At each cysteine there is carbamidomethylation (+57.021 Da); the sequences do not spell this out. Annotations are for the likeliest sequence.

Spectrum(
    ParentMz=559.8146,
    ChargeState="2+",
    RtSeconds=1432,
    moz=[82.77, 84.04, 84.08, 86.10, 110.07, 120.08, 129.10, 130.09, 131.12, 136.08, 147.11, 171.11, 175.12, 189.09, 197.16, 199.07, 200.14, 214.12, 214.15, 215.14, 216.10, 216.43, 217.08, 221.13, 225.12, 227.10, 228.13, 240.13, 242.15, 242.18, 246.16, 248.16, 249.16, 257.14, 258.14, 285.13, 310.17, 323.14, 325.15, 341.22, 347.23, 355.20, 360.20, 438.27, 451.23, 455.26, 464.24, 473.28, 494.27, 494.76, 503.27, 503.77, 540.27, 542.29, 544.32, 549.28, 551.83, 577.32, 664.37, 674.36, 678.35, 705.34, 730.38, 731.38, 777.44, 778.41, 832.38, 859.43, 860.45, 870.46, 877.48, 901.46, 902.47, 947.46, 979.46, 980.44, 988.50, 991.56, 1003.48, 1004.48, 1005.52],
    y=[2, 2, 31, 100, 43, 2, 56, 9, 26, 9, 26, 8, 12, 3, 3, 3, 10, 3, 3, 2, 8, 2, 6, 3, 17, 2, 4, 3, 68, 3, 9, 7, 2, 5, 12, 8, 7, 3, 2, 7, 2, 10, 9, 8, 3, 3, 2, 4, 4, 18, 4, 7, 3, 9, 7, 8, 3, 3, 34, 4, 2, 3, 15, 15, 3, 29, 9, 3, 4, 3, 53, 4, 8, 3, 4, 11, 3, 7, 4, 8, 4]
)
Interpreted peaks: y1 = 147.11; y2 = 310.17; y3 = 438.27; y5 = 664.37; y6 = 778.41; y7 = 877.48; y8 = 1005.52; y8^2+ = 503.27; b2 = 242.15; b3 = 341.22; b4 = 455.26; y1-H2O = 129.10; y1-NH3 = 130.09; y7-NH3 = 860.45; y8-NH3 = 988.50; y8-H2O^2+ = 494.27; y8-NH3^2+ = 494.76; b2-NH3 = 225.12; a2 = 214.15; QV-CO internal = 200.14; VN internal = 214.12; PE internal = 227.10; QV internal = 228.13; PEK internal = 355.20; imm(E-H2O) = 84.04; imm(K-NH3) = 84.08; imm(L/I) = 86.10; imm(Y) = 136.08
Matches:
- IQVNPEKYK 99%
Chemical formula: C51H83N13O15; Calculated monoisotopic mass: 1117.6132 Da; Protein: Phosphate carrier protein, mitochondrial (A0A7M7GD93); Protein's organism: Nasonia vitripennis; Neutral mass: 1117.615 Da
Likely interfering peptide: IGSEGEAIANR [z=2] - b2 = 171.11; y1 = 175.12; b3 = 258.14; y3 = 360.20; y4 = 473.28; y5 = 544.32; y7 = 730.38; y8 = 859.43; y10 = 1003.48

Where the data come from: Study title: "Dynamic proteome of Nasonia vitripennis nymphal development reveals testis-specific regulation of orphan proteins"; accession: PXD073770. The sample analysed here came from Nasonia vitripennis. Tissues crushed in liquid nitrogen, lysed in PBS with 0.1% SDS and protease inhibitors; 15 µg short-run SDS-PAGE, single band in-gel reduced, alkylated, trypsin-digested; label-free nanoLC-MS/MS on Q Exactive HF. The sample was digested using trypsin. The data come from Q Exactive HF.